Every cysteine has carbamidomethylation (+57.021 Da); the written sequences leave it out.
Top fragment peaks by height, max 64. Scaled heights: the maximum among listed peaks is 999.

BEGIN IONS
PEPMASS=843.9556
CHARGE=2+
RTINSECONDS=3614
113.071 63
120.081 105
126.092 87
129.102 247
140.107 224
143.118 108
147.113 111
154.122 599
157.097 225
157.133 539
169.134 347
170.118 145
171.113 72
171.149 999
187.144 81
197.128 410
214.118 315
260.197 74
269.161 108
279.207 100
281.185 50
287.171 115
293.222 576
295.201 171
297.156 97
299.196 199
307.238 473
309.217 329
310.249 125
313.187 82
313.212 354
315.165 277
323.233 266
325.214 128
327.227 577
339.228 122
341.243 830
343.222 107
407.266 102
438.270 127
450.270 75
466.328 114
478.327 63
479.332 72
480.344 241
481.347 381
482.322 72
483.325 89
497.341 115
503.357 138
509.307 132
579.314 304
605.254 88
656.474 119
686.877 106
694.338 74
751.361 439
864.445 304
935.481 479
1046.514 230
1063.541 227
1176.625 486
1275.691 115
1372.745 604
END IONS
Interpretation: (carb)-LGTPVLQALGDGDFIK
ID confidence: probable
Chemical formula: C76H123N19O24
Calculated mass: 1685.8988 Da
Intensity explained: 36%
Bonds covered: 14 of 15
Protein match: Phosphoenolpyruvate carboxykinase [GTP], mitochondrial (Pck2, Q8BH04)
Position in protein: 194-209
Protein's organism: Mus musculus
Stretches of unproven order: G12-D13
Assignments:
- y1 +K, 147.113
- y2 +I, 260.197
- y3 +F, 407.266
- y5 +GD, 579.314
- y6 +D, 694.338
- y7 +G, 751.361
- y8 +L, 864.445
- y9 +A, 935.481
- y10 +Q, 1063.541
- y11 +L, 1176.625
- y12 +V, 1275.691
- y13 +P, 1372.745
- y13++, 686.877
- b1 +(carb)-L, 157.097
- b2 +G, 214.118
- b3 +T, 315.165
- y10-NH3, 1046.514
- b3-H2O, 297.156
- a1, 129.102
- a3, 287.171
- LQA internal, 313.187
- PVLQ internal, 438.270
- PVLQA internal, 509.307
- Imm-F, 120.081

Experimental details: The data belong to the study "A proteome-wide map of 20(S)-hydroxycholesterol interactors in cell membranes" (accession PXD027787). The sample is from Mus musculus. Conditions of this sample: strain: NIH3T3; material: cell lysate; extract: biotinylated 20(S)-hydroxycholesterol probe pulldown. Digest: trypsin. The fragments were produced by HCD.